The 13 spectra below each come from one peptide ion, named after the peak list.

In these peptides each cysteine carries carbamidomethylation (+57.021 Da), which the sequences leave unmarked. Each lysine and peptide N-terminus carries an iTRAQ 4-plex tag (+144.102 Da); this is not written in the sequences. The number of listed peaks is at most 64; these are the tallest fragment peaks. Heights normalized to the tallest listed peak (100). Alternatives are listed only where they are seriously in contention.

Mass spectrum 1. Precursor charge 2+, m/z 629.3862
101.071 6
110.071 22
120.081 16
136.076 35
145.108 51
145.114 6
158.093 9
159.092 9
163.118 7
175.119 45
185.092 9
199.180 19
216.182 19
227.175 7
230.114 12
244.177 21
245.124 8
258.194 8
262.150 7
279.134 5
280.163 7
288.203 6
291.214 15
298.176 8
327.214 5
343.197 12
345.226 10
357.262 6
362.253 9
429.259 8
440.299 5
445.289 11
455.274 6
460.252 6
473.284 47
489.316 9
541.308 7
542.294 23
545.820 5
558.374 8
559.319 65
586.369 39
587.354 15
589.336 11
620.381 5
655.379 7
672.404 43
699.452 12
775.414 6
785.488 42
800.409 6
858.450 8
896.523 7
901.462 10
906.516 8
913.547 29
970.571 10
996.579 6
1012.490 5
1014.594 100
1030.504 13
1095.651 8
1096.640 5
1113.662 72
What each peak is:
1014.594 y9
559.319 y5
145.108 whole tag
473.284 b3
175.119 y1
672.404 y6
785.488 y7
586.369 b4
913.547 y8
542.294 y5-NH3
244.177 b1
199.180 int LL-CO
216.182 a1
699.452 b5
230.114 int TQ
343.197 int TQL
445.289 a3
345.226 b2
185.092 int PS
158.093 y1-NH3
245.124 y2-NH3
558.374 a4
298.176 int LPS
655.379 y6-NH3
262.150 y2
280.163 y5++
227.175 int LL
541.308 y5-H2O
896.523 y8-NH3
996.579 y9-H2O
101.071 imm. Q
455.274 b3-H2O
327.214 b2-H2O
620.381 precursor-H2O++
Sequence: VTQLLPSISR
ID confidence: high
Modifications: only the fixed ones | Chemical formula: C53[13C]3H100N15[15N]O16 | Monoisotopic mass: 1256.7574 Da | Intensity explained: 67%

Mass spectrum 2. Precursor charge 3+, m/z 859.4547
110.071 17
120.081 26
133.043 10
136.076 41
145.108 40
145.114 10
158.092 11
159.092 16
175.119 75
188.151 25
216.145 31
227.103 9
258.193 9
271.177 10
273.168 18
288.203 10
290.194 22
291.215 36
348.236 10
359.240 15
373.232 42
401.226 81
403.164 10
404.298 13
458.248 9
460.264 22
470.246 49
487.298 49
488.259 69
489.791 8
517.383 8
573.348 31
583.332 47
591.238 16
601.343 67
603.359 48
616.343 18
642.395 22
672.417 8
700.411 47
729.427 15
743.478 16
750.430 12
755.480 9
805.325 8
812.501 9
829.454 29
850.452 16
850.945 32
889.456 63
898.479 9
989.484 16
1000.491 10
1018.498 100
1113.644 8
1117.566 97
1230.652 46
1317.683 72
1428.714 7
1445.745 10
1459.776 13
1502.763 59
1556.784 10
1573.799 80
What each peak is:
603.359 y5
136.076 imm. Y
145.108 whole tag
291.215 y1
120.081 imm. F
642.395 b5
750.430 y6
348.236 y2
133.043 imm. C(cam)
755.480 b6
812.501 b7
Sequence: VIGIDLGTTYCSVGVFFPGTGK
ID confidence: fairly high
Modifications: only the fixed ones | Chemical formula: C113[13C]6H186N26[15N]2O33S | Monoisotopic mass: 2575.3600 Da | Intensity explained: 14%

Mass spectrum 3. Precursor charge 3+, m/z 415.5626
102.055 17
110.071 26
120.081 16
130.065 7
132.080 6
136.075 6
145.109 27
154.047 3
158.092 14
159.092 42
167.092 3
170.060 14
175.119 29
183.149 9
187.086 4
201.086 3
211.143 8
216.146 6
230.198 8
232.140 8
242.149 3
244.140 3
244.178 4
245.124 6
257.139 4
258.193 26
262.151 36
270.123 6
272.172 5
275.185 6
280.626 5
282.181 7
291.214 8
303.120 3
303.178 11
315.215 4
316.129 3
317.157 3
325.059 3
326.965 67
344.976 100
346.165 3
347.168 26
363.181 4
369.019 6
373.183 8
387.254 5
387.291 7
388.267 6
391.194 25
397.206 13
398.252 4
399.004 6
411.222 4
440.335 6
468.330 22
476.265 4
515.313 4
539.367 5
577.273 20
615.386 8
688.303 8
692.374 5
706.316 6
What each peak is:
159.092 imm. W
262.151 y2
175.119 y1
145.109 whole tag
258.193 b1
391.194 y3
468.330 b3
577.273 y4
102.055 imm. E
158.092 y1-NH3
230.198 a1
688.303 y5-H2O
373.183 y3-H2O
282.181 int PLA
440.335 a3
706.316 y5
245.124 y2-NH3
280.626 y4-NH3++
539.367 b4
411.222 int PLAE
244.140 y2-H2O
Sequence: IPLAEWESR
ID confidence: high
Modifications: only the fixed ones | Chemical formula: C54[13C]3H89N14[15N]O16 | Monoisotopic mass: 1243.6683 Da | Intensity explained: 42%

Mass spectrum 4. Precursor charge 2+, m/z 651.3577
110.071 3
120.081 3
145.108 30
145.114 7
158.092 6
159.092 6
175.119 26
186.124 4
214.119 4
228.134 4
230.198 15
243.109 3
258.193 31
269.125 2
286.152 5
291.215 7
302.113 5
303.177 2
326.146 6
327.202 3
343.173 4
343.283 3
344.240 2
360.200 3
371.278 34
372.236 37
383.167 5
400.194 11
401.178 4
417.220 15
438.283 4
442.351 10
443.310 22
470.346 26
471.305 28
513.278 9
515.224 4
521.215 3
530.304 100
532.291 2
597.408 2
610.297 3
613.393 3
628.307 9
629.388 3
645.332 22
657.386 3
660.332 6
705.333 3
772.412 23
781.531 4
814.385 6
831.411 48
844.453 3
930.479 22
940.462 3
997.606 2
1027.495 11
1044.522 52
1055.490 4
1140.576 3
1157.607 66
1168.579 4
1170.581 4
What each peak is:
530.304 y5
1044.522 y9
831.411 y7
372.236 b2
258.193 b1
145.108 whole tag
471.305 b3
175.119 y1
772.412 b5
443.310 a3
645.332 y6
930.479 y8
417.220 y4
230.198 a1
400.194 y4-NH3
1027.495 y9-NH3
513.278 y5-NH3
628.307 y6-NH3
158.092 y1-NH3
814.385 y7-NH3
159.092 imm. W
302.113 int WD
286.152 y2-NH3
515.224 int NVWD
228.134 int IGG
343.173 y3-NH3
214.119 int NV
186.124 int NV-CO
360.200 y3
629.388 a4
243.109 int GGQ
657.386 b4
303.177 y2
344.240 a2
Sequence: LNVWDIGGQR
ID confidence: high
Modifications: only the fixed ones | Chemical formula: C55[13C]3H92N17[15N]O16 | Monoisotopic mass: 1300.7010 Da | Intensity explained: 71%

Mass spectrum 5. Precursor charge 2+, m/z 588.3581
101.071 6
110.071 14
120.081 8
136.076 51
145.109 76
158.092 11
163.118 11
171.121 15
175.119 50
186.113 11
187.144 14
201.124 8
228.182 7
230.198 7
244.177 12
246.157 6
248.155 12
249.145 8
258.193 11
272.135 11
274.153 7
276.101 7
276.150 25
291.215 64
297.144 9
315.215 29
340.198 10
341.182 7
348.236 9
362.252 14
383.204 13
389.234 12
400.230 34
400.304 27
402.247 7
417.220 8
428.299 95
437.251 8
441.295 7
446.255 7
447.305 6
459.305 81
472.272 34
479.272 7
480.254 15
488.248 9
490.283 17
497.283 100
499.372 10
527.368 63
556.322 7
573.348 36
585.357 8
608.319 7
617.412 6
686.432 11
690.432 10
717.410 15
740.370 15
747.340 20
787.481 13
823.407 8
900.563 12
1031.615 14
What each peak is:
459.305 y3
145.109 whole tag
291.215 y1
573.348 y4
472.272 b3-H2O
276.150 b1
490.283 b3
717.410 b5
362.252 y2
787.481 y6
389.234 b2
248.155 a1
900.563 y7
686.432 y5
585.357 b4-H2O
556.322 y4-NH3
441.295 y3-H2O
Sequence: MLTINPAK
ID confidence: high
Modifications: only the fixed ones | Chemical formula: C47[13C]6H94N12[15N]2O13S | Monoisotopic mass: 1174.6988 Da | Intensity explained: 35%

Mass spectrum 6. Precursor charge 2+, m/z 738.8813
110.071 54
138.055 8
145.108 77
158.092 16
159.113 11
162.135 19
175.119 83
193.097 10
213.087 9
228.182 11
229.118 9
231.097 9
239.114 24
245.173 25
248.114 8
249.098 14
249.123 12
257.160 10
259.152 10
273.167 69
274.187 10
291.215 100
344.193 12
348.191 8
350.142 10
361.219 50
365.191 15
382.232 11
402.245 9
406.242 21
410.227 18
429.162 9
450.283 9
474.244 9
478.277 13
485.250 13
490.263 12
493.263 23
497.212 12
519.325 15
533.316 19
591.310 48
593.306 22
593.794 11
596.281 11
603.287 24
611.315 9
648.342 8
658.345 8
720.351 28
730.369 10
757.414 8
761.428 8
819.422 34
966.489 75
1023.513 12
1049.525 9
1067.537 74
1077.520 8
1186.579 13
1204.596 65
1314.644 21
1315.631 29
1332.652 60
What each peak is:
175.119 y1
145.108 whole tag
966.489 y8
1067.537 y9
273.167 b1
1204.596 y10
110.071 imm. H
361.219 y3
591.310 y5
819.422 y7
720.351 y6
245.173 a1
239.114 int HT
493.263 b3-H2O
410.227 b2
158.092 y1-NH3
1186.579 y10-H2O
485.250 b7-H2O++
344.193 y3-NH3
249.123 int TF
490.263 y4
382.232 a2
593.794 y10-H2O++
274.187 y2
730.369 precursor-NH3++
257.160 y2-NH3
231.097 int ET
229.118 int VE
1049.525 y9-H2O
213.087 int ET-H2O
658.345 b4
348.191 int TFV
757.414 b5
Sequence: QHTFVETESVR
ID confidence: high
Modifications: only the fixed ones | Chemical formula: C61[13C]3H101N18[15N]O21 | Monoisotopic mass: 1475.7490 Da | Intensity explained: 63%

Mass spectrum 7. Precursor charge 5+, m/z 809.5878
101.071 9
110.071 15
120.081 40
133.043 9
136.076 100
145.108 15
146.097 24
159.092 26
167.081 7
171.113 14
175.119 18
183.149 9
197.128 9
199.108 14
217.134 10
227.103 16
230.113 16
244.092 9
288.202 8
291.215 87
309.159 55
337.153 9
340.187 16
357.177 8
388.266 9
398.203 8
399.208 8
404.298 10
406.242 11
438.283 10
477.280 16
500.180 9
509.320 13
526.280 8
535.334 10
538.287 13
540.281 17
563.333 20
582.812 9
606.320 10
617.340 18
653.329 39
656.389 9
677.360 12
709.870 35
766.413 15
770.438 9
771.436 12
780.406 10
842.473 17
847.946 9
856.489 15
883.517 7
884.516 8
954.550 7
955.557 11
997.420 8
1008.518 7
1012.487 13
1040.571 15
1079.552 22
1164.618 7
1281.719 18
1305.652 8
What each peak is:
136.076 imm. Y
291.215 y1
120.081 imm. F
653.329 b9++
709.870 b10++
1079.552 b7
540.281 b7++
227.103 int PE
477.280 y3
230.113 int TQ
340.187 int PEL
766.413 b11++
145.108 whole tag
110.071 imm. H
199.108 int PE-CO
677.360 y5
406.242 y2
606.320 y4
101.071 imm. Q
133.043 imm. C(cam)
244.092 int NE
847.946 b12++
997.420 y7
357.177 int NEI
1305.652 b9
1008.518 b6
Sequence: RHPYFYAPELLYYAEQYNEILTQCCAEADK
ID confidence: fairly high
Modifications: only the fixed ones | Chemical formula: C178[13C]6H267N43[15N]2O54S2 | Monoisotopic mass: 4042.9113 Da | Intensity explained: 53%

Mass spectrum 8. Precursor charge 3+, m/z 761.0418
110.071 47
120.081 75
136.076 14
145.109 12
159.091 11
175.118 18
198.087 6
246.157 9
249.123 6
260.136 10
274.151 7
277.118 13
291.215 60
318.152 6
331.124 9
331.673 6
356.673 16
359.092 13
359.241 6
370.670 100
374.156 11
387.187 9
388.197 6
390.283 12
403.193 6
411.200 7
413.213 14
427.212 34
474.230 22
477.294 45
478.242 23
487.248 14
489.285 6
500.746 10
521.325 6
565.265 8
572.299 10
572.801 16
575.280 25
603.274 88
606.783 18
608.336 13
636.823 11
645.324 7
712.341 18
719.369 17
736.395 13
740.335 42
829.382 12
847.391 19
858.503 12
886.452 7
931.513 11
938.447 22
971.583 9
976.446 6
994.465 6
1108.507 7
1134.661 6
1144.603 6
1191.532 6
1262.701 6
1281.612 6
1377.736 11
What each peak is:
370.670 b5++
603.274 b4
120.081 imm. F
291.215 y1
110.071 imm. H
477.294 y2
740.335 b5
427.212 b6++
575.280 a4
474.230 b3
938.447 y6
606.783 b9-H2O++
712.341 a5
719.369 y4-NH3
277.118 int FE
608.336 y3
736.395 y4
145.109 whole tag
159.091 imm. W
500.746 b7++
331.124 int SDQ
246.157 a1
565.265 b8++
274.151 b1
249.123 int FE-CO
1281.612 y9
403.193 b2
Sequence: EEAEHLFETLSDQMWK
ID confidence: high
Modifications: only the fixed ones | Chemical formula: C96[13C]6H153N23[15N]2O32S | Monoisotopic mass: 2280.0976 Da | Intensity explained: 66%

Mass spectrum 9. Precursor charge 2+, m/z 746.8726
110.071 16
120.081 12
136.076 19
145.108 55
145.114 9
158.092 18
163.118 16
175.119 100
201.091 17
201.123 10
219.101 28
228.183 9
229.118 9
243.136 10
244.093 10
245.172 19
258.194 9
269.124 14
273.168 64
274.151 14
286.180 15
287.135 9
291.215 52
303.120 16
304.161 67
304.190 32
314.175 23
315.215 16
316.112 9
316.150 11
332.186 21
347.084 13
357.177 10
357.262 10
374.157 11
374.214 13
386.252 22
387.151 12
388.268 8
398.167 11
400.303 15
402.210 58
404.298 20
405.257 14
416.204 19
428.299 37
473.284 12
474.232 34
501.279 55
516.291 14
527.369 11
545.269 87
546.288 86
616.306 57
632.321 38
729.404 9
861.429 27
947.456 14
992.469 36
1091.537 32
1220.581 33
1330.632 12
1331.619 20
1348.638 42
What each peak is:
175.119 y1
546.288 y4
304.161 y2
273.168 b1
402.210 b2
501.279 b3
145.108 whole tag
632.321 b4
992.469 y8
1220.581 y10
1091.537 y9
861.429 y7
245.172 a1
158.092 y1-NH3
947.456 b7
374.214 a2
473.284 a3
316.150 int ISD
243.136 int LE
201.123 int IS
229.118 int EV
287.135 y2-NH3
Sequence: QEVMISDLEER
ID confidence: high
Modifications: only the fixed ones | Chemical formula: C59[13C]3H105N16[15N]O23S | Monoisotopic mass: 1491.7361 Da | Intensity explained: 48%

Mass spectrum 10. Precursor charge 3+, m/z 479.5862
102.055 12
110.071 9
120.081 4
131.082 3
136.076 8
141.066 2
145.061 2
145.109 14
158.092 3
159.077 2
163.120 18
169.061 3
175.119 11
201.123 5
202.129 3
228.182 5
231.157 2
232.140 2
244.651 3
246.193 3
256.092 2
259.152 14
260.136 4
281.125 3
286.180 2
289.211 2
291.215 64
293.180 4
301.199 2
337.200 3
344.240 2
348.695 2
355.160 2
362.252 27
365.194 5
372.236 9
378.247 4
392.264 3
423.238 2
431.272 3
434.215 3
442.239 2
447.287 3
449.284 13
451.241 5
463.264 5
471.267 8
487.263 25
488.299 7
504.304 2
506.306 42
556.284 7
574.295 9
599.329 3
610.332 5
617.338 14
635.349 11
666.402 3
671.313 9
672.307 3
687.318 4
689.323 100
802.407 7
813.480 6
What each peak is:
689.323 b5
291.215 y1
506.306 y4
362.252 y2
487.263 b3
145.109 whole tag
617.338 y5-H2O
259.152 b1
449.284 y3
102.055 imm. E
635.349 y5
372.236 b2
574.295 b4
671.313 b5-H2O
556.284 b4-H2O
802.407 b6
488.299 y4-H2O
244.651 y4-H2O++
431.272 y3-H2O
131.082 int SA-CO
344.240 a2
141.066 int SA-H2O
159.077 int SA
231.157 a1
145.061 int GS
Sequence: NLDSDIEGSAK
ID confidence: high
Modifications: only the fixed ones | Chemical formula: C54[13C]6H101N15[15N]2O23 | Monoisotopic mass: 1435.7398 Da | Intensity explained: 71%

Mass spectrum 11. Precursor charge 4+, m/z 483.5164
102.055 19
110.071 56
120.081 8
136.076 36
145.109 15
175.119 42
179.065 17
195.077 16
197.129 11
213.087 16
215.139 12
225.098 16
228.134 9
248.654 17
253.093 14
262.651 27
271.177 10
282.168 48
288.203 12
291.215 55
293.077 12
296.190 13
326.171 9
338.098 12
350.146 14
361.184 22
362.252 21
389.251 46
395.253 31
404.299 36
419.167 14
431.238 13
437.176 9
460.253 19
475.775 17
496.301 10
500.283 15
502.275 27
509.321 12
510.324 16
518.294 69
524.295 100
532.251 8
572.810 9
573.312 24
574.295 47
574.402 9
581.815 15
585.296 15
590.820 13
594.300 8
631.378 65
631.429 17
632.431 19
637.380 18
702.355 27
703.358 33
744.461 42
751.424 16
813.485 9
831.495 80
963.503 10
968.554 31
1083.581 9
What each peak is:
524.295 b3
831.495 y7
518.294 y4
631.378 y5
110.071 imm. H
282.168 b1
389.251 y3
744.461 y6
175.119 y1
395.253 b2
968.554 y8
262.651 b3++
102.055 imm. E
637.380 b4
475.775 y8-H2O++
225.098 int HS
213.087 int PD
751.424 b5
500.283 y4-H2O
585.296 b9-H2O++
145.109 whole tag
581.815 y10-H2O++
350.146 int PDH
253.093 int DH
590.820 y10++
215.139 int TL
288.203 y2
197.129 int TL-H2O
271.177 y2-NH3
963.503 b7
496.301 a3
228.134 int IN
437.176 int PDHS
813.485 y7-H2O
1083.581 y9
594.300 b9++
Sequence: HLEINPDHSIIETLR
ID confidence: high
Modifications: only the fixed ones | Chemical formula: C82[13C]3H139N24[15N]O26 | Monoisotopic mass: 1930.0394 Da | Intensity explained: 63%

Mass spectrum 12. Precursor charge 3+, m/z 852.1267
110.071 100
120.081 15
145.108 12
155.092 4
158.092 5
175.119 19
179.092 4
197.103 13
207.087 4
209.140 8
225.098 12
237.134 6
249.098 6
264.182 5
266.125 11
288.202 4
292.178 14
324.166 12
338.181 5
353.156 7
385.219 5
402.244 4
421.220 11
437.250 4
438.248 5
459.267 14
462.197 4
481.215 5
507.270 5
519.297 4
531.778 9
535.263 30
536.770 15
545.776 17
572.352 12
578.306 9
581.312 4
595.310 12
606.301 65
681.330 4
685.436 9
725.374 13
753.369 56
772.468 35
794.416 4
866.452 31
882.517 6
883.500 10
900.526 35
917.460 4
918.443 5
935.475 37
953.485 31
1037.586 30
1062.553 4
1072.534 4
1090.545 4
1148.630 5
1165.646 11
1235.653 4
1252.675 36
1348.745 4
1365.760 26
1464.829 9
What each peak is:
110.071 imm. H
606.301 b4
753.369 b5
935.475 b15++
1252.675 y11
900.526 y8
772.468 y7
866.452 b6
953.485 b7
535.263 b3
1037.586 y9
1365.760 y12
175.119 y1
545.776 b8++
120.081 imm. F
536.770 b8-H2O++
459.267 y4
292.178 b1
725.374 a5
197.103 int SH-CO
595.310 b9++
572.352 y5
324.166 int SHV
145.108 whole tag
225.098 int SH
421.220 b2
1165.646 y10
266.125 int QH
883.500 y8-NH3
578.306 a4
685.436 y6
1464.829 y13
209.140 int HV-CO
353.156 int SQH
237.134 int HV
882.517 y8-H2O
264.182 a1
158.092 y1-NH3
385.219 y3-NH3
481.215 int SQHQ
507.270 a3
338.181 int LSH
288.202 y2
402.244 y3
1072.534 b8-H2O
207.087 int SH-H2O
1090.545 b8
1348.745 y12-NH3
437.250 int LSHV
1235.653 y11-NH3
462.197 int ENAF
1062.553 a8
519.297 y9++
Sequence: FENAFLSHVISQHQSLLGNIR
ID confidence: high
Modifications: only the fixed ones | Chemical formula: C112[13C]3H180N33[15N]O32 | Monoisotopic mass: 2553.3574 Da | Intensity explained: 94%

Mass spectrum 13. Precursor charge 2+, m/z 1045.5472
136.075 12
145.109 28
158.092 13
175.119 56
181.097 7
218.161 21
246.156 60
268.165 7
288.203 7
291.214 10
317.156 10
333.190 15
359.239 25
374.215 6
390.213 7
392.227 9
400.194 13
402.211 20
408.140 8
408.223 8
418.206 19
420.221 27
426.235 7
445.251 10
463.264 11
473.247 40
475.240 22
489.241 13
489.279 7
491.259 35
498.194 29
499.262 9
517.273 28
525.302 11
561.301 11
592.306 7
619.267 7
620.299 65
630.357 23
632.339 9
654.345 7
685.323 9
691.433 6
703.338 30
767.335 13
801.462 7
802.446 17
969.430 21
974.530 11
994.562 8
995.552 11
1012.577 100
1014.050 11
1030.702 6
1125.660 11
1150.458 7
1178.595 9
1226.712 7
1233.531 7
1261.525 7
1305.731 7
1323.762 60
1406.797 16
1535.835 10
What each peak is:
1012.577 y10
620.299 b5
246.156 b1
1323.762 y13
175.119 y1
473.247 b4-H2O
491.259 b4
703.338 b6-CH4SO
145.109 whole tag
420.221 b3
359.239 y3
218.161 a1
402.211 b3-H2O
802.446 y8
1406.797 y14-CH4SO
333.190 b2
767.335 b6
158.092 y1-NH3
1125.660 y11
525.302 int PLGSAV
463.264 a4
995.552 y10-NH3
1535.835 y15-CH4SO
392.227 a3
994.562 y10-H2O
1226.712 y12
288.203 y2
592.306 a5
426.235 int PLGSA
268.165 int PLG
Sequence: TSSAEM[Oxidation]PTIPLGSAVEAIR
ID confidence: high
Modifications: oxidation on M6 | Chemical formula: C86[13C]3H152N23[15N]O31S | Monoisotopic mass: 2089.0847 Da | Intensity explained: 66%

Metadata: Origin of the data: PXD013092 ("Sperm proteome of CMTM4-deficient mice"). The sample was prepared from Mus musculus. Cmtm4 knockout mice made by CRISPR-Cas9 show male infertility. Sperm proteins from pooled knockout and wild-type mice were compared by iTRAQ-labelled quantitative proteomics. Recorded for this sample: material: sperm; itraq mix: Cmtm4 knockout and wild type. enzyme=trypsin. Which instrument? Q Exactive.